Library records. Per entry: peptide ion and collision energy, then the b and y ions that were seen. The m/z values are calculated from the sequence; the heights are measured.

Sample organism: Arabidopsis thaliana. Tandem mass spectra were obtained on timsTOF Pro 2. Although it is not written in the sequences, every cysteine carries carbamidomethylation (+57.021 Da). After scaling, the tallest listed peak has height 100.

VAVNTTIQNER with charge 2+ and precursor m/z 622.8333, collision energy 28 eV
485.272 = 41 (b5) / 546.263 = 100 (y4) / 659.347 = 20 (y5) / 760.395 = 56 (y6) / 861.442 = 57 (y7) / 975.485 = 41 (y8) / 1070.548 = 43 (b10)

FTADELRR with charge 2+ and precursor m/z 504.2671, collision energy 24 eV
435.187 = 100 (b4) / 564.230 = 64 (b5) / 688.374 = 66 (y5) / 759.411 = 99 (y6) / 833.415 = 88 (b7) / 860.458 = 74 (y7)

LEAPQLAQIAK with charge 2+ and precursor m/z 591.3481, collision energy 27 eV
243.134 = 53 (b2) / 331.234 = 79 (y3) / 459.293 = 41 (y4) / 530.330 = 53 (y5) / 539.282 = 68 (b5) / 643.414 = 80 (y6) / 652.366 = 45 (b6) / 723.404 = 59 (b7)
771.472 = 35 (y7) / 868.525 = 36 (y8) / 939.562 = 100 (y9) / 964.546 = 27 (b9) / 1035.583 = 36 (b10) / 1068.605 = 45 (y10)